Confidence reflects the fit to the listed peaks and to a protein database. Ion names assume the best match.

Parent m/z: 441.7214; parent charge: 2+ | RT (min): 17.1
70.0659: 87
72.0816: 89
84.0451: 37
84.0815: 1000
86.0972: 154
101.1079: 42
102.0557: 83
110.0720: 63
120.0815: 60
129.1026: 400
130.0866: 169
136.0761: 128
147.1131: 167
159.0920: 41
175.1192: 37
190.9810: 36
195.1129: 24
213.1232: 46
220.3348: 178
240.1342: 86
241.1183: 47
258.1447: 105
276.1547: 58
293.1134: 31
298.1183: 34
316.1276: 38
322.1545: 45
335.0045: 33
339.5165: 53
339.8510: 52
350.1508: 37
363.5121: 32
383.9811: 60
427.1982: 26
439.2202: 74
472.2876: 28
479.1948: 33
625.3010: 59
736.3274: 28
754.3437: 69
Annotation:
immonium P 70.0659
immonium E-H2O 84.0451
immonium K-NH3 84.0815
a1 101.1079
immonium E 102.0557
immonium H 110.0720
y1-H2O 129.1026
y1-NH3 130.0866
y1 147.1131
b2-H2O 240.1342
b2-NH3 241.1183
b2 258.1447
y2 276.1547
y5 625.3010
b6 736.3274
y6 754.3437
Suggested sequence: KEHPN[Deamidated]EK
Reliability: 80%
Measured neutral mass: 881.428 Da

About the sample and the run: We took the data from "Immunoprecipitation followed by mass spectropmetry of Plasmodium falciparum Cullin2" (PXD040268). This one is from Plasmodium falciparum 3D7. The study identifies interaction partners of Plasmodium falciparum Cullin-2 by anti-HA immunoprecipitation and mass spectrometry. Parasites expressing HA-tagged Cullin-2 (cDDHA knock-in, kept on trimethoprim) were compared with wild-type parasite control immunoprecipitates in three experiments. Peptides were generated by digestion with trypsin. Mass spectrometer Q Exactive HF, fragmentation HCD.